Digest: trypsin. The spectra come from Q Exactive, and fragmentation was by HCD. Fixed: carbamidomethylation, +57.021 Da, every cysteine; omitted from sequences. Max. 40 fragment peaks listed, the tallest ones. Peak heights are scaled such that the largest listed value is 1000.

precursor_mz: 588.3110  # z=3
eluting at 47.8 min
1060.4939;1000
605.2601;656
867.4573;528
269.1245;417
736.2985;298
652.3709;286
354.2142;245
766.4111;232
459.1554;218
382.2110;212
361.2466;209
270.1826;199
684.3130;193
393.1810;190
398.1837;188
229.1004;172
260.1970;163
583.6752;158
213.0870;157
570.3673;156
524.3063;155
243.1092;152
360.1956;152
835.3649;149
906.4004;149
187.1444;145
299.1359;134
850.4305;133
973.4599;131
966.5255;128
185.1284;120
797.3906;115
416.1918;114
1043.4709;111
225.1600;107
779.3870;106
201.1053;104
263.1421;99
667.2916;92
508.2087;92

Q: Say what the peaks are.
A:
| m/z | ion |
|---|---|
| 243.11 | int. NGA |
| 260.20 | y2 |
| 269.12 | int. PGN |
| 361.25 | y3 |
| 382.21 | int. PGNI |
| 398.18 | b3-H2O |
| 416.19 | b3 |
| 524.31 | y4 |
| 652.37 | y6 |
| 667.29 | b6-NH3 |
| 684.31 | b6 |
| 766.41 | y7 |
| 779.39 | b7-H2O |
| 797.39 | b7 |
| 850.43 | y8-NH3 |
| 867.46 | y8 |
| 966.53 | y9 |

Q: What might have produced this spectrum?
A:
* WTQPGNIVTNGAYTLK (almost certain, 99%)

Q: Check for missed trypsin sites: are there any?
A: No missed cleavages.